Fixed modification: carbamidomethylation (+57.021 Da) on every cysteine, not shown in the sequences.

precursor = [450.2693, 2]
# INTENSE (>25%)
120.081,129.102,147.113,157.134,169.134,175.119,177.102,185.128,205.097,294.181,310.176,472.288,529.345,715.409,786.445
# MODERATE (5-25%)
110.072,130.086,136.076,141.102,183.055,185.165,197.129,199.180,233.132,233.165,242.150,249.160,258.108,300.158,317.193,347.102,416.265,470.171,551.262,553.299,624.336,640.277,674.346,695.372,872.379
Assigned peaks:
  175.119 y1
  317.193 y3
  416.265 y4
  529.345 y5
  715.409 y7
  786.445 y8
  185.128 b2
  242.150 b3
  157.134 a2
  258.108 internal AGE
Putative peptide: IAGELVAAR
Estimated probability: 0.99
PTMs: none; Formula: C39H70N12O12; Mass error: +0.5 ppm; Intensity explained: 32%; Observed mass: 898.524 Da

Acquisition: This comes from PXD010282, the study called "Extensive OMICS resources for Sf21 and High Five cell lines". Organisms in this study: Spodoptera frugiperda and Trichoplusia ni. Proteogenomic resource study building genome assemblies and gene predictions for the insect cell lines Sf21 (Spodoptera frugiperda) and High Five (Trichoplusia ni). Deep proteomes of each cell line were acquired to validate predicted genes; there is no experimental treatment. The sample: strain: Sf21; material: cells; extract: tryptic peptides, high pH reversed-phase prefractionated; method: MaxQuant Andromeda peak list, HCD FTMS. Protease used: trypsin. The software merged each recognised isotope cluster into one peak at charge 1.